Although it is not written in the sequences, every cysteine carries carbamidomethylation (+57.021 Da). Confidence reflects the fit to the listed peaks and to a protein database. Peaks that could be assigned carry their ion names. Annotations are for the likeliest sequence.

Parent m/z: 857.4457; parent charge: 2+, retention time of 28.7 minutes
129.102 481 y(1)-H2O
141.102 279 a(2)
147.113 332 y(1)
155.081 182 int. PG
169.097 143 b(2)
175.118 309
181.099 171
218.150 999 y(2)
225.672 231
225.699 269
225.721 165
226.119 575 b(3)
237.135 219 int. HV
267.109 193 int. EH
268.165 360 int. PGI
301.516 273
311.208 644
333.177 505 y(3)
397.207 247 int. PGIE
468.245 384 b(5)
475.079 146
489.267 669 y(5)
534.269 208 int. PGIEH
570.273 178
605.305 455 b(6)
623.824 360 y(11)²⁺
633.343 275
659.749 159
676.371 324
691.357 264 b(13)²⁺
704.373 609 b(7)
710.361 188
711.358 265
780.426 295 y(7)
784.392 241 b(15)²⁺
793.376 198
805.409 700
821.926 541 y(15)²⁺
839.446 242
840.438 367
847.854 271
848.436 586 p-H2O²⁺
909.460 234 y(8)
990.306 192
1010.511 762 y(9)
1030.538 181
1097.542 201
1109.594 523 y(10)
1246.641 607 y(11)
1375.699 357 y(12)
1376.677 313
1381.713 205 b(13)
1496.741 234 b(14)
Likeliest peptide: APGIEHVTEYKGVDAK
Reliability: 99%
Mods: none
Molecular formula: C76H120N20O25
Calculated mass: 1712.8733 Da
Precursor error: +2.0 ppm
Explained intensity: 66%
Bond coverage: 13 of 15
From protein: ABC transporter permease (OGH68_14375, A0ABY6I8I8)
Position in protein: 557-572
Organism: Streptomyces peucetius
Precursor neutral mass: 1712.877 Da
Order not fixed by the main ion series: Y10-K11, G12-V13

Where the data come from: The sample was prepared from Streptomyces peucetius subsp. caesius. The industrial Streptomyces peucetius strain G001 was engineered with aclarubicin and rhodomycin pathway genes and a dnrS deletion to produce N,N-dimethylated anthracyclines. Label-free quantitative proteomics of the engineered strain MAG304, grown in E1 medium and harvested after 2, 3 or 4 days, was used to check whether the P450 DoxA is abundant enough. The sample was digested using trypsin. Acquisition details: instrument Q Exactive HF, fragmentation HCD.